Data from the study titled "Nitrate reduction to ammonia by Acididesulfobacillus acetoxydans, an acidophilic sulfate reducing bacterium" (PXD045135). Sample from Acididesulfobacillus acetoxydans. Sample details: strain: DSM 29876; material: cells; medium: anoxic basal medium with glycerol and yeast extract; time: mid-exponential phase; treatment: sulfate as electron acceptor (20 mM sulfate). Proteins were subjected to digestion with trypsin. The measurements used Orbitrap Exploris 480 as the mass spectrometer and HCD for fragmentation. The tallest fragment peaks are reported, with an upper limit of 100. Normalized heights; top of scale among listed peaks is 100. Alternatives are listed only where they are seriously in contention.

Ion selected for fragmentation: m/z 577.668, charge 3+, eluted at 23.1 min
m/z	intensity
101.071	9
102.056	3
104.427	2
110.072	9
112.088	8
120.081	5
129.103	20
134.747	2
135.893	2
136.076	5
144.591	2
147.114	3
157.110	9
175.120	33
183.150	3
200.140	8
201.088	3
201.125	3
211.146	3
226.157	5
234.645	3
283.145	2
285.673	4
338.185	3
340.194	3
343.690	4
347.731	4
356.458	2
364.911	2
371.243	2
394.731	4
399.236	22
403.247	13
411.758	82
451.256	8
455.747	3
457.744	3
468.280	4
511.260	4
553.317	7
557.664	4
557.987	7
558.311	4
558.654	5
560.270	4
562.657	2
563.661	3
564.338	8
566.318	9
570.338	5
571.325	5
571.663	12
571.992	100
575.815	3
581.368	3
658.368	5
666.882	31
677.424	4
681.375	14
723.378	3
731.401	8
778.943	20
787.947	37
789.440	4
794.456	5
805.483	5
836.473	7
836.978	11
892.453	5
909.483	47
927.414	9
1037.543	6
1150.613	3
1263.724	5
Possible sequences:
1. RIEPGQLDQLLHRR: 0.99
Chemical formula: C74H127N27O21 | Theoretical neutral mass: 1729.9700 Da | Explained intensity: 75% | Bonds covered: 11 of 13 | Protein: Pyruvate, phosphate dikinase (DEACI_1288, A0A8S0X7P4) | Residues: 365-378 | Protein's organism: Acididesulfobacillus acetoxydans | Order not shown by the fragments: P4-G5, H12-R13
Peak annotations:
101.071: Imm-Q
102.056: Imm-E
110.072: Imm-H
112.088: Imm-R-NH3
157.110: y1-H2O
175.120: y1
234.645: y3(2+)
347.731: y5(2+)
371.243: a3
399.236: b3
403.247: y6-NH3(2+)
411.758: y6(2+)
451.256: y3-NH3
468.280: y3
553.317: b5
564.338: y4-NH3
571.663: parent-H2O(3+)
571.992: parent-NH3(3+)
575.815: b10(2+)
581.368: y4
658.368: y11-NH3(2+)
666.882: y11(2+)
677.424: y5-NH3
681.375: b6
731.401: y12(2+)
778.943: b13(2+)
787.947: y13(2+)
794.456: b7
805.483: y6-NH3
892.453: b8-NH3
909.483: b8
1037.543: b9
1150.613: b10
1263.724: b11